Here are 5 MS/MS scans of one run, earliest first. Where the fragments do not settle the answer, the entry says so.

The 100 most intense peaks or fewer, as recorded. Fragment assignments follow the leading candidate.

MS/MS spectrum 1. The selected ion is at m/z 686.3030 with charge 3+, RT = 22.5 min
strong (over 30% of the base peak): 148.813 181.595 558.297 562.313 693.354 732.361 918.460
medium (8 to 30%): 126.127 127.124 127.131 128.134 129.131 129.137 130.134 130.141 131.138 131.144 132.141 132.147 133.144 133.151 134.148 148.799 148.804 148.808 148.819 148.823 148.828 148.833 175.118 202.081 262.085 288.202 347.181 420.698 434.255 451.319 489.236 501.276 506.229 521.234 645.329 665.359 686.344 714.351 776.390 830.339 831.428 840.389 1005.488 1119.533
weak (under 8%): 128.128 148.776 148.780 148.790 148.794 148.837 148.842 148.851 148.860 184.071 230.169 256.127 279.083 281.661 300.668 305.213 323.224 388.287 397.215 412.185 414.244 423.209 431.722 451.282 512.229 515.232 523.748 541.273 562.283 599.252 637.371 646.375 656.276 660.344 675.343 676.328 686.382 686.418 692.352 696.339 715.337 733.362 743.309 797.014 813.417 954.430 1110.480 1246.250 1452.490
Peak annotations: 175.118 -> y1 | 288.202 -> y2 | 599.252 -> y5 | 656.276 -> y6 | 743.309 -> y7 | 830.339 -> y8 | 434.255 -> b1 | 562.313 -> b2 | 693.354 -> b3 | 840.389 -> b4 | 954.430 -> b5 | 414.244 -> y4-98 | 501.276 -> y5-98 | 558.297 -> y6-98 | 645.329 -> y7-98 | 732.361 -> y8-98 | 831.428 -> y9-98 | 918.460 -> y10-98 | 1005.488 -> y11-98 | 1119.533 -> y12-98 | 675.343 -> b3-18 | 676.328 -> b3-17 | 776.390 -> b4-64 | 1110.480 -> b7-18 | 665.359 -> a3 | 184.071 -> int(NS-18) | 202.081 -> int(NS) | 262.085 -> int(M[Oxidation]N) | 279.083 -> int(MM[Oxidation]) | 305.213 -> tag ion | 126.127 -> reporter ion | 127.124 -> reporter ion | 127.131 -> reporter ion | 128.128 -> reporter ion | 128.134 -> reporter ion | 129.131 -> reporter ion | 129.137 -> reporter ion | 130.134 -> reporter ion | 130.141 -> reporter ion | 131.138 -> reporter ion | 131.144 -> reporter ion | 132.141 -> reporter ion | 132.147 -> reporter ion | 133.144 -> reporter ion | 133.151 -> reporter ion | 134.148 -> reporter ion | 733.362 -> y8-98 M+1
Top candidate: [TMTpro]-EQMM[Oxidation]NSSVSSGSGS[Phospho]LR (fairly confident)
Theoretical neutral mass: 2055.8927 Da | Taxon: Mus musculus | Measured neutral mass: 2055.887 Da

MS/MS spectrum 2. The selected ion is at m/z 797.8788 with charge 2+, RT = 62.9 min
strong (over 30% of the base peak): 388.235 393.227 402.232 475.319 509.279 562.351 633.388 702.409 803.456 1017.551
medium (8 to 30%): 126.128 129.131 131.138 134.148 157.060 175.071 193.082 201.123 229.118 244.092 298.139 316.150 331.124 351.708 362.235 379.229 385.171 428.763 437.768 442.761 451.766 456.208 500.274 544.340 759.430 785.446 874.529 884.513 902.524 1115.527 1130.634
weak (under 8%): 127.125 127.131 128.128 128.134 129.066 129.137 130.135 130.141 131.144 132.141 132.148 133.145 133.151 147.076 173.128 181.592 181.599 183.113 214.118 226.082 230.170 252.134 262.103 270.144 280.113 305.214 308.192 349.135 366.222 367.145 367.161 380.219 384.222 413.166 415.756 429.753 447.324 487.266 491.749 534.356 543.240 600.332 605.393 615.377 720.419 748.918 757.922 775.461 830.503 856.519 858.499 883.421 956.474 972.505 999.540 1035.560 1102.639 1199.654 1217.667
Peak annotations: 193.082 -> y2 | 280.113 -> y3 | 367.145 -> y4 | 362.235 -> b1 | 475.319 -> b2 | 562.351 -> b3 | 633.388 -> b4 | 1115.527 -> b8 | 175.071 -> y2-18 | 262.103 -> y3-18 | 349.135 -> y4-18 | 544.340 -> b3-18 | 615.377 -> b4-18 | 702.409 -> b5-98 | 803.456 -> b6-98 | 883.421 -> b6-18 | 902.524 -> b7-98 | 1017.551 -> b8-98 | 1130.634 -> b9-98 | 1217.667 -> b10-98 | 447.324 -> a2 | 534.356 -> a3 | 605.393 -> a4 | 298.139 -> int(TVD-18) | 316.150 -> int(TVD) | 305.214 -> tag ion | 126.128 -> reporter ion | 127.125 -> reporter ion | 127.131 -> reporter ion | 128.128 -> reporter ion | 128.134 -> reporter ion | 129.131 -> reporter ion | 129.137 -> reporter ion | 130.135 -> reporter ion | 130.141 -> reporter ion | 131.138 -> reporter ion | 131.144 -> reporter ion | 132.141 -> reporter ion | 132.148 -> reporter ion | 133.145 -> reporter ion | 133.151 -> reporter ion | 134.148 -> reporter ion
Top candidate: [TMTpro]-GLSAS[Phospho]TVDLSSSS (leaning); or [TMTpro]-GLSAST[Phospho]VDLSSSS (doubtful)
The site of the modification is ambiguous.
Taxon: Mus musculus | Measured neutral mass: 1593.743 Da

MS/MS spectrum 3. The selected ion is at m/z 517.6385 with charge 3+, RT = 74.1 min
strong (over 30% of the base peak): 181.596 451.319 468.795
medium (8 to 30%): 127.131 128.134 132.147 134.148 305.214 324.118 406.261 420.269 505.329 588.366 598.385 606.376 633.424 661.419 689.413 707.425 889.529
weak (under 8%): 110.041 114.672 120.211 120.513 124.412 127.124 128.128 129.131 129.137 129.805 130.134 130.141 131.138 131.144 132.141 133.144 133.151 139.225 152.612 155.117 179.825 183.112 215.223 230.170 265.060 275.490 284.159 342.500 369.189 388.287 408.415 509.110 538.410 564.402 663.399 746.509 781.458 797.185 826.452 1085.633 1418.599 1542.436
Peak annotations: 451.319 -> y1 | 564.402 -> y2 | 406.261 -> b1 | 505.329 -> b2 | 606.376 -> b3 | 707.425 -> b4 | 633.424 -> y3-98 | 746.509 -> y4-98 | 588.366 -> b3-18 | 689.413 -> b4-18 | 889.529 -> b6-98 | 305.214 -> tag ion | 127.124 -> reporter ion | 127.131 -> reporter ion | 128.128 -> reporter ion | 128.134 -> reporter ion | 129.131 -> reporter ion | 129.137 -> reporter ion | 130.134 -> reporter ion | 130.141 -> reporter ion | 131.138 -> reporter ion | 131.144 -> reporter ion | 132.141 -> reporter ion | 132.147 -> reporter ion | 133.144 -> reporter ion | 133.151 -> reporter ion | 134.148 -> reporter ion
Top candidate: [TMTpro]-TVTTLS[Phospho]IK[TMTpro] (confident)
Theoretical neutral mass: 1549.8978 Da | Taxon: Mus musculus | Measured neutral mass: 1549.894 Da

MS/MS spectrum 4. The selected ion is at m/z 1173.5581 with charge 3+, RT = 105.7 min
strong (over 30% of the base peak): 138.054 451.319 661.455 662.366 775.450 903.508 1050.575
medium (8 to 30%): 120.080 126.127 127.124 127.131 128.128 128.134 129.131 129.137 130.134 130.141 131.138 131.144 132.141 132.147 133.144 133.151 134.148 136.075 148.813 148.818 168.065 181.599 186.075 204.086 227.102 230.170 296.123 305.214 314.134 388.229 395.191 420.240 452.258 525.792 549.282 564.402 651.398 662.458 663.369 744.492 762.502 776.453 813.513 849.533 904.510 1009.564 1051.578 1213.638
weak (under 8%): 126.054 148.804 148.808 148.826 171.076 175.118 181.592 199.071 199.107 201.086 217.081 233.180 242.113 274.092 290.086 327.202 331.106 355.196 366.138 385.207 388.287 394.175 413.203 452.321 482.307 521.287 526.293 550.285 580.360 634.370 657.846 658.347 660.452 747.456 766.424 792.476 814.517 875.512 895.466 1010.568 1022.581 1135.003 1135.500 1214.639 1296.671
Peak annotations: 451.319 -> y1 | 564.402 -> y2 | 661.455 -> y3 | 762.502 -> y4 | 849.533 -> y5 | 1009.564 -> y6 | 420.240 -> b1 | 549.282 -> b2 | 662.366 -> b3 | 775.450 -> b4 | 903.508 -> b5 | 1050.575 -> b6 | 1213.638 -> b7 | 744.492 -> y4-18 | 1296.671 -> b8-18 | 521.287 -> a2 | 634.370 -> a3 | 747.456 -> a4 | 875.512 -> a5 | 1022.581 -> a6 | 199.071 -> int(ES-18) | 199.107 -> int(TP) | 201.086 -> int(AE) | 217.081 -> int(ES) | 227.102 -> int(EP) | 296.123 -> int(PES-18) | 314.134 -> int(PES) | 413.203 -> int(PESV) | 120.080 -> imm. F | 136.075 -> imm. Y | 305.214 -> tag ion | 126.127 -> reporter ion | 127.124 -> reporter ion | 127.131 -> reporter ion | 128.128 -> reporter ion | 128.134 -> reporter ion | 129.131 -> reporter ion | 129.137 -> reporter ion | 130.134 -> reporter ion | 130.141 -> reporter ion | 131.138 -> reporter ion | 131.144 -> reporter ion | 132.141 -> reporter ion | 132.147 -> reporter ion | 133.144 -> reporter ion | 133.151 -> reporter ion | 134.148 -> reporter ion | 452.321 -> y1 M+1 | 550.285 -> b2 M+1 | 662.458 -> y3 M+1 | 663.369 -> b3 M+1 | 776.453 -> b4 M+1 | 904.510 -> b5 M+1 | 1010.568 -> y6 M+1 | 1051.578 -> b6 M+1 | 1214.639 -> b7 M+1
Top candidate: [TMTpro]-DELLQFYTSAAEES[Phospho]EPESVC[Carbamidomethyl]STPLK[TMTpro] (tentative); or [TMTpro]-DELLQFYTS[Phospho]AAEESEPESVC[Carbamidomethyl]STPLK[TMTpro] (tentative); or [TMTpro]-DELLQFYTSAAEESEPES[Phospho]VC[Carbamidomethyl]STPLK[TMTpro] (doubtful)
The site of the modification is ambiguous.
Measured neutral mass: 3517.652 Da

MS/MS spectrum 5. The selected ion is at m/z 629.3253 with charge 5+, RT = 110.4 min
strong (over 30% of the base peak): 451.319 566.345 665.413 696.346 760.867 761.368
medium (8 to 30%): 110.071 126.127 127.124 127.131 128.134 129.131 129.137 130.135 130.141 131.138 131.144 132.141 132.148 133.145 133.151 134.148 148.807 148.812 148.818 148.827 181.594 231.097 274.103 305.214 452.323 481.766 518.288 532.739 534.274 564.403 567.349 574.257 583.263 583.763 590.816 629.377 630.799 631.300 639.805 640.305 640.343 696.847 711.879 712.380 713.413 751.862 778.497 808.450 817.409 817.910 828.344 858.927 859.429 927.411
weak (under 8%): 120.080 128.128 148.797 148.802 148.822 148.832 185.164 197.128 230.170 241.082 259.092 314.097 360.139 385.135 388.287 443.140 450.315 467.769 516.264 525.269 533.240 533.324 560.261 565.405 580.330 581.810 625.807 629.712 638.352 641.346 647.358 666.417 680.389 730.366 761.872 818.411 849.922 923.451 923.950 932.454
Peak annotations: 451.319 -> y1 | 566.345 -> y2 | 665.413 -> y3 | 778.497 -> y4 | 828.344 -> b5 | 927.411 -> b6 | 532.739 -> b7(2+) | 583.263 -> b8(2+) | 639.805 -> b9(2+) | 696.346 -> b10(2+) | 760.867 -> b11(2+) | 817.409 -> b12(2+) | 932.454 -> b14(2+) | 518.288 -> b3-98 | 730.366 -> b5-98 | 534.274 -> b8-98(2+) | 574.257 -> b8-18(2+) | 590.816 -> b9-98(2+) | 647.358 -> b10-98(2+) | 711.879 -> b11-98(2+) | 751.862 -> b11-18(2+) | 858.927 -> b13-18(2+) | 923.451 -> b14-18(2+) | 231.097 -> int(TE) | 241.082 -> int(EE-18) | 259.092 -> int(EE) | 274.103 -> int(SDA) | 360.139 -> int(TEE) | 110.071 -> imm. H | 305.214 -> tag ion | 126.127 -> reporter ion | 127.124 -> reporter ion | 127.131 -> reporter ion | 128.128 -> reporter ion | 128.134 -> reporter ion | 129.131 -> reporter ion | 129.137 -> reporter ion | 130.135 -> reporter ion | 130.141 -> reporter ion | 131.138 -> reporter ion | 131.144 -> reporter ion | 132.141 -> reporter ion | 132.148 -> reporter ion | 133.145 -> reporter ion | 133.151 -> reporter ion | 134.148 -> reporter ion | 452.323 -> y1 M+1 | 533.240 -> b7(2+) M+1 | 567.349 -> y2 M+1 | 583.763 -> b8(2+) M+1 | 640.305 -> b9(2+) M+1 | 666.417 -> y3 M+1 | 696.847 -> b10(2+) M+1 | 712.380 -> b11-98(2+) M+1 | 761.368 -> b11(2+) M+1 | 761.872 -> b11(2+) M+2 | 817.910 -> b12(2+) M+1 | 818.411 -> b12(2+) M+2 | 859.429 -> b13-18(2+) M+1 | 923.950 -> b14-18(2+) M+1
Top candidate: [TMTpro]-GSS[Phospho]PDVHTLLEITEESDAVLVDK[TMTpro] (fairly confident); or [TMTpro]-GS[Phospho]SPDVHTLLEITEESDAVLVDK[TMTpro] (doubtful)
The site of the modification is ambiguous.
Theoretical neutral mass: 3141.5980 Da | Taxon: Mus musculus | Measured neutral mass: 3141.590 Da

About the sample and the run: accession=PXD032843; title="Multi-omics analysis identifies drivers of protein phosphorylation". The sample was prepared from Mus musculus. Urea lysis, reduction/alkylation, Lys-C/trypsin digestion, TMT16plex (heart, kidney) or TMT11plex (liver) labelling with pooled reference channel, Fe-NTA phosphopeptide enrichment; nanoLC on Orbitrap Eclipse/Lumos, SPS-MS3, FAIMS. Sample details: strain: Collaborative Cross strains (mixed in multiplex); material: heart; treatment: fasted 6 hours; extract: Fe-NTA phosphopeptide enrichment; multiplexed samples: male and female mice of 58 Collaborative Cross strains plus pooled reference. Proteins were subjected to digestion with trypsin. The technique used to fragment the peptides was HCD.